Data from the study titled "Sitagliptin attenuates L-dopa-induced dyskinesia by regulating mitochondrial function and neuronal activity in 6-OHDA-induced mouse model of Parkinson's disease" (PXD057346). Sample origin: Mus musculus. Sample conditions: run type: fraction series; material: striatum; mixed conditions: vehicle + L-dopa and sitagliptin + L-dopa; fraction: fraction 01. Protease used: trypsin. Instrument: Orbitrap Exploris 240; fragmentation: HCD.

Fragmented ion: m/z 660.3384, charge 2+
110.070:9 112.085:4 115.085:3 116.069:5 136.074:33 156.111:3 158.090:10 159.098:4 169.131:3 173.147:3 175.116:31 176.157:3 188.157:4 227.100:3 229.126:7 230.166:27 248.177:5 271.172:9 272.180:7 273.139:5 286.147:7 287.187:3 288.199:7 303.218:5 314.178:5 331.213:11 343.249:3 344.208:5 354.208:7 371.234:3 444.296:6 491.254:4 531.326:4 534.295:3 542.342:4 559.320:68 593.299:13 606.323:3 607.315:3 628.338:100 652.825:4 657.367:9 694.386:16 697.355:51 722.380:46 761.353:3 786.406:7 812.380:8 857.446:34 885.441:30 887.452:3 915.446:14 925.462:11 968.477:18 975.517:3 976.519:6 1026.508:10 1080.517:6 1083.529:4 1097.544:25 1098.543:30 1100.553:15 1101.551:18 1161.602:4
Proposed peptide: (tmt)-TLDYYM(ox)LR - 99%
Elemental formula: C57[13C]4H95N12[15N]O17S | Theoretical neutral mass: 1318.6794 Da | Error: -13.0 ppm | Intensity explained: 66% | Bond coverage: 7 of 7 | Protein match: Talin-2 (Tln2, Q71LX4) | Location: 69-76 | Organism: Mus musculus | Neutral mass: 1318.662 Da | Order not fixed by the main ion series: none
Fragment ions:
175.12 → y(1)+
288.20 → y(2)+
761.35 → y(5)+
331.21 → b(1)+
444.30 → b(2)+
559.32 → b(3)+
722.38 → b(4)+
885.44 → b(5)+
158.09 → y(1)-NH3+
271.17 → y(2)-NH3+
371.23 → y(3)-CH4SO+
534.30 → y(4)-CH4SO+
697.36 → y(5)-CH4SO+
812.38 → y(6)-CH4SO+
925.46 → y(7)-CH4SO+
968.48 → b(6)-CH4SO+
303.22 → a(1)+
531.33 → a(3)+
694.39 → a(4)+
857.45 → a(5)+
628.34 → precursor-CH4SO++
112.09 → imm. R-NH3
136.07 → imm. Y
230.17 → intact tag